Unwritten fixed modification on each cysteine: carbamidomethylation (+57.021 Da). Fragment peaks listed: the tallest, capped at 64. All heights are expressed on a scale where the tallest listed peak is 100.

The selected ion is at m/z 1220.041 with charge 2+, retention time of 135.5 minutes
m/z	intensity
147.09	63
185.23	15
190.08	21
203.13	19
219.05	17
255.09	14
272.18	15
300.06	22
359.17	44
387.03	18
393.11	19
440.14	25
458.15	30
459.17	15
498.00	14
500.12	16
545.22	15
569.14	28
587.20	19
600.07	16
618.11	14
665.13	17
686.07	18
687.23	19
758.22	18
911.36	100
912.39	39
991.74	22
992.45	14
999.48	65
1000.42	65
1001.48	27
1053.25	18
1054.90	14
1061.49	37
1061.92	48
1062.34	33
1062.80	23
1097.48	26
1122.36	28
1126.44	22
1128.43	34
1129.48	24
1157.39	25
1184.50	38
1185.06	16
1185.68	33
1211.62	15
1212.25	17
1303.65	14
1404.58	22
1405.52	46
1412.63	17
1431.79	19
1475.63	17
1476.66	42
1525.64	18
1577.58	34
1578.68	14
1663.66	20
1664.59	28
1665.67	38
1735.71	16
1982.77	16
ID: [+42.0106]-M[+15.9949]EPSDSASTAM[+15.9949]EEPDSLEVLVK (prob. 0.99)
Molecular formula: C100H163N23O43S2
Intensity explained: 35%
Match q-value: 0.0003
Species: Mus musculus
Observed mass: 2438.067 Da
Residues whose order the peaks leave open: P3-D5, S6-A7, S8-T9, M11-E12, P14-L17, L20-V21
Marked peaks: 147.09 is y1, 359.17 is y3, 458.15 is y4, 587.20 is y5, 999.48 is y9, 1128.43 is y10, 1404.58 is y12, 1475.63 is y13, 1663.66 is y15, 911.36 is y17^2, 1061.49 is y20^2, 190.08 is b1, 618.11 is b5, 440.14 is y4-H2O, 600.07 is b5-H2O, 687.23 is b6-H2O, 758.22 is b7-H2O, 1129.48 is y10 iso1

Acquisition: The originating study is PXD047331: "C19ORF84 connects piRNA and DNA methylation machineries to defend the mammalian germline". Material from Mus musculus was analysed. Proteolytic enzyme: trypsin. Peptides were fragmented with HCD and the spectra were recorded on Orbitrap Fusion Lumos. Low-resolution MS/MS; allow 0.5 m/z on fragment masses.